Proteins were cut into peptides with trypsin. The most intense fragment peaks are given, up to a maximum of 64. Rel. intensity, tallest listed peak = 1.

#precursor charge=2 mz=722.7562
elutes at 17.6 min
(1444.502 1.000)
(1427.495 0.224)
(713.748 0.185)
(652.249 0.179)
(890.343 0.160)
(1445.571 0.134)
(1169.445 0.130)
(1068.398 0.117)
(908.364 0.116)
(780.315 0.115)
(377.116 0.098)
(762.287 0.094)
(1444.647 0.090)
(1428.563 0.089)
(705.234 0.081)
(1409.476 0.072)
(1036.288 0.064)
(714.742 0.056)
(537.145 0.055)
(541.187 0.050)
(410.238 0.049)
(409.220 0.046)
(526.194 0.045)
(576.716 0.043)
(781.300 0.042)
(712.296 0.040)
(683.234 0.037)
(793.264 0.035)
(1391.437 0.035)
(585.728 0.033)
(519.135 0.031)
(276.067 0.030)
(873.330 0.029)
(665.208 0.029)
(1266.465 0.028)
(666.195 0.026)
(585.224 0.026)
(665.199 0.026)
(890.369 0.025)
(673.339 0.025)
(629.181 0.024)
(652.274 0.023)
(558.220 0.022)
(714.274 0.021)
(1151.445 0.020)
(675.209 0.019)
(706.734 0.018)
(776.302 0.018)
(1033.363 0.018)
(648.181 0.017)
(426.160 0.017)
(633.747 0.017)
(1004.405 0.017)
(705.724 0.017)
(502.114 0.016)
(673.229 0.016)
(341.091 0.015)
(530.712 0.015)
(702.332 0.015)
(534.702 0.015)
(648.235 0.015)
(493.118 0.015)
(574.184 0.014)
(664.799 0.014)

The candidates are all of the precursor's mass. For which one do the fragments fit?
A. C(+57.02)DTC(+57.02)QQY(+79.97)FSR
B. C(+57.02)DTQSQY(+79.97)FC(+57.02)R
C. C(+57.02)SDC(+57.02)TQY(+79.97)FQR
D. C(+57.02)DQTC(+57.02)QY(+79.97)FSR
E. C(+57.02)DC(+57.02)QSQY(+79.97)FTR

C(+57.02)DTC(+57.02)QQY(+79.97)FSR (A). Count the b and y ions that match: 14 for A, 6 for B, 0 for C, 9 for D and 3 for E.

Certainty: 0.99
Peak labels: 1444.502 = parent, 713.748 = parent-H2O²⁺, 652.249 = y4, 890.343 = y6-H2O, 1169.445 = y8, 1068.398 = y7, 908.364 = y6, 780.315 = y5, 377.116 = b3, 762.287 = y5-H2O, 1036.288 = b7, 537.145 = b4, 409.220 = y3, 526.194 = y7-NH3²⁺, 576.716 = y8-NH3²⁺, 793.264 = b6, 585.728 = y8²⁺ 13C, 519.135 = b4-H2O, 276.067 = b2, 1266.465 = y9-H2O, 585.224 = y8²⁺, 665.199 = b5, 1151.445 = y8-H2O, 648.181 = b5-NH3, 534.702 = y7²⁺